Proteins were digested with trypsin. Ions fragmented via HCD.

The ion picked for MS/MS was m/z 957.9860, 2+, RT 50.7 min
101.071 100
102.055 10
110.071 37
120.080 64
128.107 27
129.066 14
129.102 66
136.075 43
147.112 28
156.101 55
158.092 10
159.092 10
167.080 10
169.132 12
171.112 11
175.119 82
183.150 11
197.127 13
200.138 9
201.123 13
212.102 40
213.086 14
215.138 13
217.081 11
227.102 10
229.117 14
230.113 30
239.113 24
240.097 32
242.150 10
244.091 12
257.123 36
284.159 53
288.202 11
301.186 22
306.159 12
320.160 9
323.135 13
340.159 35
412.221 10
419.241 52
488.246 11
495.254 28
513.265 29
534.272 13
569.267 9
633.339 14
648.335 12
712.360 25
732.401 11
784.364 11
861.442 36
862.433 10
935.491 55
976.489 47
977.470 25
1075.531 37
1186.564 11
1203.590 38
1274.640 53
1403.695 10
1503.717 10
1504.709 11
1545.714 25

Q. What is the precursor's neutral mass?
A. The m/z less the proton mass (1.00728), all multiplied by 2, is 1913.957 Da.

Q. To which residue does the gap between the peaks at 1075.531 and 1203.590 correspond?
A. The distance between the peaks is 128.059, which fits the residue mass of glutamine (Q), 128.059.

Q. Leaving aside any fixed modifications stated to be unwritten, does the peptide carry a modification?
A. Yes, it bears acetylation on the N-terminus.

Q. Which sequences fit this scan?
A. [+42.0106]-LQQTQAQVDEVVDIMR, probability 99%

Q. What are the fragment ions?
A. 101.071 [Imm-Q]; 102.055 [Imm-E]; 128.107 [a1]; 156.101 [b1]; 158.092 [y1-NH3]; 175.119 [y1]; 284.159 [b2]; 306.159 [y2]; 412.221 [b3]; 419.241 [y3]; 495.254 [b4-H2O]; 513.265 [b4]; 534.272 [y4]; 633.339 [y5]; 712.360 [b6]; 732.401 [y6]; 861.442 [y7]; 976.489 [y8]; 1075.531 [y9]; 1186.564 [y10-NH3]; 1203.590 [y10]; 1274.640 [y11]